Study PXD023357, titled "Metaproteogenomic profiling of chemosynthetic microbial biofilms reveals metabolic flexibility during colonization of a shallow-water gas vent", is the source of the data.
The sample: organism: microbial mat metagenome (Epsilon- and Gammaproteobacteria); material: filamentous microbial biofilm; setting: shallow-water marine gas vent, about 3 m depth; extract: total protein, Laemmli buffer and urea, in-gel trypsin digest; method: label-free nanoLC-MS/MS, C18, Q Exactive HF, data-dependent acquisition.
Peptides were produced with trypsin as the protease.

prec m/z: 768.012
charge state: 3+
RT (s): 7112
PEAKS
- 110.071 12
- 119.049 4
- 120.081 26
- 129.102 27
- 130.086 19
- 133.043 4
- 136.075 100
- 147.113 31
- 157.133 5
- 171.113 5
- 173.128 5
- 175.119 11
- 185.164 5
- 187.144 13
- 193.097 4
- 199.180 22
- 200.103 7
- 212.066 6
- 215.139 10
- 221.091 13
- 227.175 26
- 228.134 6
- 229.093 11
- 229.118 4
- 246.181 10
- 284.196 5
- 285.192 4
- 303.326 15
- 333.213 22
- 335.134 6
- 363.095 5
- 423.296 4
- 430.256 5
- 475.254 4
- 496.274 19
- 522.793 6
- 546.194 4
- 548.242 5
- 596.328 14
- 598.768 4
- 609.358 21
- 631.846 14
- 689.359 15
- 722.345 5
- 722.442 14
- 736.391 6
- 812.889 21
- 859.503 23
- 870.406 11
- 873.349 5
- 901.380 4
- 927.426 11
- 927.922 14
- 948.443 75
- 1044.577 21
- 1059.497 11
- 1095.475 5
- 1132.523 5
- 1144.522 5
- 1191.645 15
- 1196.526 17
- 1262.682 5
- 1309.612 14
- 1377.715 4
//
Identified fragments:
147.113  y1 +K
246.181  y2 +V
333.213  y3 +S
496.274  y4 +Y
609.358  y5 +L
722.442  y6 +L
859.503  y7 +H
430.256  y7(2+)
1044.577  y9 +GQ
522.793  y9(2+)
1191.645  y10 +F
596.328  y10(2+)
1262.682  y11 +A
631.846  y11(2+)
1377.715  y12 +D
689.359  y12(2+)
812.889  y14(2+) +SC(cam)
870.406  y15(2+) +D
927.426  y16(2+) +N
221.091  b2 +YG
335.134  b3 +N
129.102  y1-H2O
130.086  y1-NH3
546.194  b5-NH3
193.097  a2
199.180  int. LL-CO
227.175  int. LL
229.093  int. NN
363.095  int. DSC(cam)
110.071  imm H
120.081  imm F
133.043  imm C(cam)
136.075  imm Y
927.922  y16(2+) 13C
Best hit: YGNNNDSC(cam)DAFGQHLLYSVK
ID confidence: weak
Could also be: YGNNNDSC(cam)DAFGQHILYSVK (weak)
Precursor neutral mass: 2301.014 Da